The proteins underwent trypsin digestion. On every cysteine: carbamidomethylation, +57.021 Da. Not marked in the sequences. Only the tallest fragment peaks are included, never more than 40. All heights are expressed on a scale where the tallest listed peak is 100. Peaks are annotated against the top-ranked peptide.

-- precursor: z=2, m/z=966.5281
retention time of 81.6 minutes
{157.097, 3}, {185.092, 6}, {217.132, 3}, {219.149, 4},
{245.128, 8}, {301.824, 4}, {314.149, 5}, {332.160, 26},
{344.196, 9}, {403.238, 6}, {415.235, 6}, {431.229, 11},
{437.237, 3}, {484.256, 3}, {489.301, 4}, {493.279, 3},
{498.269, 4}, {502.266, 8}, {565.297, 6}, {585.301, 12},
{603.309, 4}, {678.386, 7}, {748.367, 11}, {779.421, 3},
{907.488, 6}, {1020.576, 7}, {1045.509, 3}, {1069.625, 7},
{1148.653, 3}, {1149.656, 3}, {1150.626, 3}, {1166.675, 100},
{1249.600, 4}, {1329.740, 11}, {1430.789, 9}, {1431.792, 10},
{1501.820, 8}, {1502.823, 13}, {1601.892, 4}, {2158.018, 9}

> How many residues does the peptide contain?
It has 17 residues.

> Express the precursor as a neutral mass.
A neutral mass of 1931.042 Da follows from (m/z − 1.00728) × 2.

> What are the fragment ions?
a2 at 157.10; b2 at 185.09; internal PF-CO at 217.13; internal PF at 245.13; b3-H2O at 314.15; b3 at 332.16; internal PFV at 344.20; internal PFVA at 415.24; b4 at 431.23; internal PPLE at 437.24; b5-H2O at 484.26; y4 at 489.30; b5 at 502.27; internal PPLEQ at 565.30; b6-H2O at 585.30; b6 at 603.31; internal PPLEQI at 678.39; b7-H2O at 748.37; y9 at 1069.63; y10-NH3 at 1149.66; y10 at 1166.68; y11 at 1329.74; y12 at 1430.79; y12 iso1 at 1431.79; y13 at 1501.82; y13 iso1 at 1502.82

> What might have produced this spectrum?
SPFVATYPPLEQITQLK (prob. 99%)

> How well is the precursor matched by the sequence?
Referenced to the computed m/z of 966.5275, the error is +0.6 ppm.